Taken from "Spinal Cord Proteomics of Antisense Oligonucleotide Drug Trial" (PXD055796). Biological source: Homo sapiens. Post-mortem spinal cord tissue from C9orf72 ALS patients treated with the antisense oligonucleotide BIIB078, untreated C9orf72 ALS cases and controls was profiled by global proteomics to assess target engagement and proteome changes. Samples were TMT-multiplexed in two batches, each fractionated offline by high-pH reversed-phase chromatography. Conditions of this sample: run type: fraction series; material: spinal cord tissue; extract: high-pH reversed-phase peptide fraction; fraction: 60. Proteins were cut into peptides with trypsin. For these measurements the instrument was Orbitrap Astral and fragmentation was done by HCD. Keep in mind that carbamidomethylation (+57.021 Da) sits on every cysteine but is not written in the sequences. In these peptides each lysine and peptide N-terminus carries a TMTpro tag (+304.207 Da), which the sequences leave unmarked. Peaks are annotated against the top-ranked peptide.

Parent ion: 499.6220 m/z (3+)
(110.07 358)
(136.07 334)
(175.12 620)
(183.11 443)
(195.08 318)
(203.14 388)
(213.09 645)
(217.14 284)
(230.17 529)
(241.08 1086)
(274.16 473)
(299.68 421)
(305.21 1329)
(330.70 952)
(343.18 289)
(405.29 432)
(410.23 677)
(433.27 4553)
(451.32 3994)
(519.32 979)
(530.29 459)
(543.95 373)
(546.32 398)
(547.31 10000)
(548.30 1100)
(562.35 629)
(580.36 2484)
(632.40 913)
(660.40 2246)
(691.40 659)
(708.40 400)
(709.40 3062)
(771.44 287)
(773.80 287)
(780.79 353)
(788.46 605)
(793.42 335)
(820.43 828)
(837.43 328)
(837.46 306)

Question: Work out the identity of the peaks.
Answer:
451.32 → y1
580.36 → y2
709.40 → y3
837.46 → y4
433.27 → b1
547.31 → b2
660.40 → b3
788.46 → b4
562.35 → y2-H2O
691.40 → y3-H2O
820.43 → y4-NH3
410.23 → y4-H2O^2
530.29 → b2-NH3
519.32 → a2
632.40 → a3
305.21 → intact tag

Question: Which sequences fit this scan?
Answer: QNLQEEK, very high, 99%

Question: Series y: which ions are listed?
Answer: y1, y2, y3 and y4.

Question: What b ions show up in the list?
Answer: b1, b2, b3 and b4.

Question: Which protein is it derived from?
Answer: FAS-associated factor 2 (FAF2, Q96CS3), residues 337 to 343.

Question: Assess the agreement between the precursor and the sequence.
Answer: Against the calculated m/z of 499.6237, the error is -3.3 ppm.